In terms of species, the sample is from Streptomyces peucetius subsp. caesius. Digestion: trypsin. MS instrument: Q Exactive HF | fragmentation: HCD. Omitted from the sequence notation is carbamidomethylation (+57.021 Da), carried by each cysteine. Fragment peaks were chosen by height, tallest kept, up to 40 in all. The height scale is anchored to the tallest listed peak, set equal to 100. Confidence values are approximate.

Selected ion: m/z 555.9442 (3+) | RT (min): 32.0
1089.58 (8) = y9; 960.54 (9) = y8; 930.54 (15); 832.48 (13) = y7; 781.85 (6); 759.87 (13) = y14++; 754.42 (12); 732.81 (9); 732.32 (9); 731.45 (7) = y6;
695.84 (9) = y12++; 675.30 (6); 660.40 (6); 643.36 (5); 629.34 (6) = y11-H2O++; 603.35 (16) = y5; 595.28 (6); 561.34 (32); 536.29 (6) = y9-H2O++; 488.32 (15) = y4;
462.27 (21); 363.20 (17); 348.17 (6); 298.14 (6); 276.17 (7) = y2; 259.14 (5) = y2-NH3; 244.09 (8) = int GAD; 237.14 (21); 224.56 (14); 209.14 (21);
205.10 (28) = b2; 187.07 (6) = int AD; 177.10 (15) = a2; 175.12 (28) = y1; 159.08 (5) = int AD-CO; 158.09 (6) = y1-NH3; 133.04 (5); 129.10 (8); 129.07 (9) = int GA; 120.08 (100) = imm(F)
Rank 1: FGADADEQTKDVLTR (prob. 0.99)
Modifications: none
Formula: C70H112N20O27
Calculated mass: 1664.8006 Da
Mass error: +6.1 ppm
Intensity explained: 59%
Backbone bonds with an ion: 11 of 14
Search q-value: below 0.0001
Neutral mass: 1664.811 Da
Order taken from the database: D4-D6, V12-L13